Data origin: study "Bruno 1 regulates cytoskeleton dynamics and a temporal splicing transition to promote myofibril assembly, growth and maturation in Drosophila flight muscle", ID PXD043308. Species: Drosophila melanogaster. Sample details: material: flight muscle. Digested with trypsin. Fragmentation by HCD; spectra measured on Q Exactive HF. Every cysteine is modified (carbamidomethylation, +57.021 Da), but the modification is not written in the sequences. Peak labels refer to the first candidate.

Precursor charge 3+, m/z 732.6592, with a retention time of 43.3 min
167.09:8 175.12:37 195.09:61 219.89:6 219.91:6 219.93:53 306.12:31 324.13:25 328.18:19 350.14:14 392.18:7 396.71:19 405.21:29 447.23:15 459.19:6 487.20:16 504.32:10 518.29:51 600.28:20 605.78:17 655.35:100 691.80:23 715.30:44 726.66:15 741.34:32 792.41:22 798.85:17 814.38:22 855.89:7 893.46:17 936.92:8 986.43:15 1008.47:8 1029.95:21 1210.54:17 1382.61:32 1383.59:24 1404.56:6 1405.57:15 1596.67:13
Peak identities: a2 = 167.09; y1 = 175.12; b2 = 195.09; b3-H2O = 306.12; b3 = 324.13; y5++ = 328.18; int GEY = 350.14; int YLD = 392.18; y6++ = 396.71; y3 = 405.21; y7++ = 447.23; b4 = 487.20; y4 = 518.29; b5 = 600.28; y10++ = 605.78; y5 = 655.35; y12++ = 691.80; b6 = 715.30; precursor-H2O+++ = 726.66; y13++ = 741.34; y6 = 792.41; y14++ = 798.85; b7 = 814.38; y7 = 893.46; y16++ = 936.92; b9 = 986.43; y18++ = 1029.95; y10 = 1210.54; y12 = 1382.61; b13 = 1404.56; y14 = 1596.67
Assignment: HGEYLDVGDSDDTHHLTER
Probability: 99%
Could also be: nothing close
Modifications: none; Formula: C91H134N28O36; Bonds covered: 14 of 18; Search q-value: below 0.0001; Observed mass: 2194.956 Da